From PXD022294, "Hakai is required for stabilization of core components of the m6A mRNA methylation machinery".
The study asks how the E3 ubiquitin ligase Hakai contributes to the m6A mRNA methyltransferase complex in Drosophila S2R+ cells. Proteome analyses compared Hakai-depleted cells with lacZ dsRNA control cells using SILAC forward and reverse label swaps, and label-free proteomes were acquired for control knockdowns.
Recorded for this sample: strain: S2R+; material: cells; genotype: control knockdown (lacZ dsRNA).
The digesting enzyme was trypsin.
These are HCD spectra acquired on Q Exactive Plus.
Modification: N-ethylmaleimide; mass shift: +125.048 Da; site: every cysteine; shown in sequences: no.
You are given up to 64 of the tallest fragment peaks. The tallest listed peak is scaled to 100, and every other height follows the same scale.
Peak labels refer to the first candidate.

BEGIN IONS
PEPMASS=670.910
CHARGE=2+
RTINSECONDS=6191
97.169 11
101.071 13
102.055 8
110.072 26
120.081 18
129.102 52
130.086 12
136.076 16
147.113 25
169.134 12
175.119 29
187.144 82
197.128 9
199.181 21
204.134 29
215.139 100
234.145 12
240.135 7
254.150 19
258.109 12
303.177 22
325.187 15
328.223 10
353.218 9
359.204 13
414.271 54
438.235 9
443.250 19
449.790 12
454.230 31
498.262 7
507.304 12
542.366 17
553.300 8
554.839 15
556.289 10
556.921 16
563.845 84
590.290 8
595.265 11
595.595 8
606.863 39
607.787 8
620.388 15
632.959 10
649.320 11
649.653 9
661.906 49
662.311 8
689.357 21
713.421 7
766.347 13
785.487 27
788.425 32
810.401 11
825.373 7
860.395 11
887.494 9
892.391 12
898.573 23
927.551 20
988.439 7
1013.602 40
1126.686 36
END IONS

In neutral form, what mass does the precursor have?
1339.805 Da, found by subtracting 1.00728 from the m/z and multiplying the difference by 2.

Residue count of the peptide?
Length: 12 residues.

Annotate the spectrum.
147.113 is y1 | 204.134 is y2 | 414.271 is y4 | 542.366 is y5 | 785.487 is y7 | 898.573 is y8 | 449.790 is y8^2 | 1013.602 is y9 | 507.304 is y9^2 | 1126.686 is y10 | 563.845 is y10^2 | 620.388 is y11^2 | 215.139 is b2 | 328.223 is b3 | 443.250 is b4 | 927.551 is b8 | 129.102 is y1-H2O | 130.086 is y1-NH3 | 554.839 is y10-H2O^2 | 197.128 is b2-H2O | 187.144 is a2 | 661.906 is precursor-H2O^2

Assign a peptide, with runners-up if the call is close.
TLLDLDKKPLGK (very strong, 99%)